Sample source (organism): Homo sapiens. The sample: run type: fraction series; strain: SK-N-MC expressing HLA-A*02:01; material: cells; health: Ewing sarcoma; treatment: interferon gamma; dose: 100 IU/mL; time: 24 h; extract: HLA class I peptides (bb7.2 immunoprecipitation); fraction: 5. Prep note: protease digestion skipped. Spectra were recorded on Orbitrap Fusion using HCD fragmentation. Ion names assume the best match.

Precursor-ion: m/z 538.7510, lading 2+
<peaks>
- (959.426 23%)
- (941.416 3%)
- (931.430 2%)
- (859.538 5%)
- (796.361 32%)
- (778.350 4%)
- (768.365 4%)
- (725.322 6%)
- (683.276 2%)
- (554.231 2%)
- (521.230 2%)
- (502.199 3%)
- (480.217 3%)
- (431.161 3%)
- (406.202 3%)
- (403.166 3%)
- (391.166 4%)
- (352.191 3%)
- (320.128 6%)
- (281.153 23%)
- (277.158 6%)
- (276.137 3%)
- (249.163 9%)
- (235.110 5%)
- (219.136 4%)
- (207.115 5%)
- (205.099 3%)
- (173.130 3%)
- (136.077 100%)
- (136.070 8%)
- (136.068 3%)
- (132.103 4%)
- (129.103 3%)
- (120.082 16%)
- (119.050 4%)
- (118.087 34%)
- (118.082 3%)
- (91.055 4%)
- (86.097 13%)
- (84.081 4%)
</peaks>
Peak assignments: 118.087 y1 +V, 281.153 y2 +Y, 352.191 y3 +A, 277.158 b2 +YL, 406.202 b3 +E, 521.230 b4 +D, 725.322 b6 +GF, 796.361 b7 +A, 959.426 b8 +Y, 778.350 b7-18, 941.416 b8-18, 249.163 a2, 768.365 a7, 931.430 a8, 205.099 internal GF, 207.115 internal AY-28, 235.110 internal AY, 276.137 internal GFA, 320.128 internal DGF, 391.166 internal DGFA, 86.097 imm. L/I, 120.082 imm. F, 136.077 imm. Y
Candidate peptides: {"YLEDGFAYV": "99%"}
Modifications: none; Chemical formula: C52H69N9O16; Theoretical neutral mass: 1075.4862 Da; Matched intensity: 83%; Backbone bonds with an ion: 6 of 8; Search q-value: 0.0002; Taxon: Homo sapiens; Neutral mass: 1075.487 Da; Stretches of unproven order: Y1-L2, G5-F6